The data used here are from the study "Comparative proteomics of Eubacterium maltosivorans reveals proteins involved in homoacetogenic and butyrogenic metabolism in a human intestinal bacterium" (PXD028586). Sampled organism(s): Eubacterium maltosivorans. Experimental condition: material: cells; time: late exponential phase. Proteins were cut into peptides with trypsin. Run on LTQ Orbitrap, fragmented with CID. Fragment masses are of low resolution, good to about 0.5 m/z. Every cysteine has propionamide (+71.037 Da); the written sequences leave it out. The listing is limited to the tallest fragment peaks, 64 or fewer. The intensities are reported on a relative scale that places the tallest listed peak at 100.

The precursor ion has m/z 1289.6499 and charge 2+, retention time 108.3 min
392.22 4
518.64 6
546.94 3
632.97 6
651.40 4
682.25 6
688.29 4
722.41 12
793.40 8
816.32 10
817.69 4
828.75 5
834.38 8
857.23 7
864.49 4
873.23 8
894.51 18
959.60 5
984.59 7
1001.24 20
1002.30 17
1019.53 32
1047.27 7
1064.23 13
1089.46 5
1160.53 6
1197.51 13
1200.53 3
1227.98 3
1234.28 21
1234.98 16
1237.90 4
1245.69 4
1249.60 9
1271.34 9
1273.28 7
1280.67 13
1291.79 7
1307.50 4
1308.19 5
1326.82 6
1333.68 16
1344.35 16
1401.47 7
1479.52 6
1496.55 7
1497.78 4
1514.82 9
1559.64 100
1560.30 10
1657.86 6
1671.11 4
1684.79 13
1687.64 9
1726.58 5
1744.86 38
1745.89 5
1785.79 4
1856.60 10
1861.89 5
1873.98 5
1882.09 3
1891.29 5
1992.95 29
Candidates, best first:
* LASENATFGQPEVGLGITAGFGGTQR (99%)
Elemental formula: C112H176N32O38
Precursor error: +1.1 ppm
Assignments: 1559.64 (y16) | 1744.86 (y18) | 1019.53 (b10) | 1992.95 (y20) | 1001.24 (b10-H2O) | 894.51 (y9) | 1333.68 (y14) | 1344.35 (b13) | 1197.51 (y24(2+)) | 1280.67 (precursor-H2O(2+)) | 1684.79 (b17) | 1064.23 (y11) | 722.41 (y7) | 1856.60 (b19) | 816.32 (b8-H2O) | 1514.82 (b15) | 1687.64 (y17) | 834.38 (b8) | 793.40 (y8) | 1496.55 (b15-H2O) | 1401.47 (b14) | 1160.53 (y12-NH3) | 1089.46 (y22(2+)) | 1745.89 (y18 M+1) | 1873.98 (y19-H2O) | 1245.69 (b12) | 1785.79 (b18)